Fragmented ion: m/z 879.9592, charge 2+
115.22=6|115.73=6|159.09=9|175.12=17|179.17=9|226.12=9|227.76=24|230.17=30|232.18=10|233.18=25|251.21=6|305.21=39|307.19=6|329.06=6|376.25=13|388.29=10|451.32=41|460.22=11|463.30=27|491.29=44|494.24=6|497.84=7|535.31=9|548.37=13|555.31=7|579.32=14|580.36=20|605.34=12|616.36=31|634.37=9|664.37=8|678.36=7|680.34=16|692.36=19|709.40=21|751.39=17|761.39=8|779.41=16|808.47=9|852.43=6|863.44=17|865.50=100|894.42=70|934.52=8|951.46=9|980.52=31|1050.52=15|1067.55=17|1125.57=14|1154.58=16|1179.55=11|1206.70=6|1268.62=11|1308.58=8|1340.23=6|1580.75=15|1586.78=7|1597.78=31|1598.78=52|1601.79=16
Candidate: [TMTpro]-WNSSN[Deamidated]GVEEK[TMTpro]
Chance of being right: 99%
Other possibilities: n/a
Modifications: a TMTpro tag on the N-terminus, deamidation on N5 and a TMTpro tag on K10 | Intensity explained: 53% | Taxon: Homo sapiens | Observed mass: 1757.904 Da | Order taken from the database: none
Assignments:
115.22=6 n/a|115.73=6 n/a|159.09=9 Imm-W|175.12=17 n/a|179.17=9 n/a|226.12=9 n/a|227.76=24 n/a|230.17=30 n/a|232.18=10 n/a|233.18=25 n/a|251.21=6 n/a|305.21=39 intact tag|307.19=6 n/a|329.06=6 n/a|376.25=13 n/a|388.29=10 n/a|451.32=41 y1|460.22=11 n/a|463.30=27 a1|491.29=44 b1|494.24=6 n/a|497.84=7 n/a|535.31=9 n/a|548.37=13 n/a|555.31=7 n/a|579.32=14 n/a|580.36=20 y2|605.34=12 b2|616.36=31 n/a|634.37=9 n/a|664.37=8 a3|678.36=7 n/a|680.34=16 n/a|692.36=19 b3|709.40=21 y3|751.39=17 n/a|761.39=8 b4-H2O|779.41=16 b4|808.47=9 y4|852.43=6 n/a|863.44=17 n/a|865.50=100 y5|894.42=70 b5|934.52=8 n/a|951.46=9 b6|980.52=31 y6|1050.52=15 b7|1067.55=17 y7|1125.57=14 n/a|1154.58=16 y8|1179.55=11 b8|1206.70=6 n/a|1268.62=11 y9|1308.58=8 b9|1340.23=6 n/a|1580.75=15 n/a|1586.78=7 n/a|1597.78=31 n/a|1598.78=52 n/a|1601.79=16 n/a

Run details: The sample derives from Homo sapiens. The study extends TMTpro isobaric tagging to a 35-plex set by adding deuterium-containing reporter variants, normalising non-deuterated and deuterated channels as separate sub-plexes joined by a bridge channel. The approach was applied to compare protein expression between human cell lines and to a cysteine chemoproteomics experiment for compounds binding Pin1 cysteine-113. The sample: material: cells. Digested with trypsin. Fragmentation = HCD.